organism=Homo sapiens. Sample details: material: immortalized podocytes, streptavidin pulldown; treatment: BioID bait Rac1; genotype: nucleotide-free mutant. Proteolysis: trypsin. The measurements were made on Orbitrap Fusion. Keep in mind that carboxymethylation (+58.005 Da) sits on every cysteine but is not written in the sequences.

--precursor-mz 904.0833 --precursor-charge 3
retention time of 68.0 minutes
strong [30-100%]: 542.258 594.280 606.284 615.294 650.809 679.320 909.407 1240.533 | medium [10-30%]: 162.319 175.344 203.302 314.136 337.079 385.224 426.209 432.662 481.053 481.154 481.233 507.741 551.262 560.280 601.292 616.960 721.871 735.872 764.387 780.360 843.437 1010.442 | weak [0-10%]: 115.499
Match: RVEHNQSYSQAGITETEWTS(fo)GSSK (0.25); else RVEHNQSYSQAGITETEWTSGS(fo)SK (0.25); else RVEHNQSYSQAGITETEWTSGSS(fo)K (0.25); else RVEHNQSYSQAGITETEWT(fo)SGSSK (0.10)
The site of the modification is ambiguous.
From protein: Lamina-associated polypeptide 2, isoforms beta/gamma (TMPO, P42167)
Residues: 216-239
Species: Homo sapiens
Peak labels, taking the likeliest candidate:
679.320  b12++
615.294  b10++
1240.533  y11+
606.284  b10-H2O++
542.258  b9-H2O++
650.809  b11++
909.407  y8+
594.280  y6+
780.360  y7+
1010.442  y9+
735.872  b13++
551.262  b9++
764.387  b6+
426.209  b7++
385.224  b3+
507.741  b8++